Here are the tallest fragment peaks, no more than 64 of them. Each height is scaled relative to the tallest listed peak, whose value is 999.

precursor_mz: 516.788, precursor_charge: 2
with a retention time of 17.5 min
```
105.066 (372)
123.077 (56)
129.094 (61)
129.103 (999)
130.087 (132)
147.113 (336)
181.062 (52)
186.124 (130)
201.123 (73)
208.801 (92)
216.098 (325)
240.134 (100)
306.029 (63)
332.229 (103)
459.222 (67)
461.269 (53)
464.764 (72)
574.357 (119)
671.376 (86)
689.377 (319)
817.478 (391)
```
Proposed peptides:
* SQKDIEGKK 99%
Molecular formula: C43H77N13O16
Calculated monoisotopic mass: 1031.5611 Da
Intensity explained: 78%
Bonds covered: 6 of 8
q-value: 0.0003
Source protein: Dynamin-2 (DNM2, P50570)
Residues: 238-246
Measured neutral mass: 1031.561 Da
Matched peaks: 129.103 is y1-H2O, 817.478 is y7, 147.113 is y1, 216.098 is b2, 689.377 is y6, 130.087 is y1-NH3, 186.124 is int. GK, 574.357 is y5, 332.229 is y3, 671.376 is y6-H2O, 464.764 is y8-NH3(2+), 459.222 is b4, 461.269 is y4

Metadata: Source species: Homo sapiens. The sample: run type: fraction series; material: kidney cortex biopsy, pooled; fraction: gel slice 08. The protease used was trypsin. Instrument for these spectra: Q Exactive HF.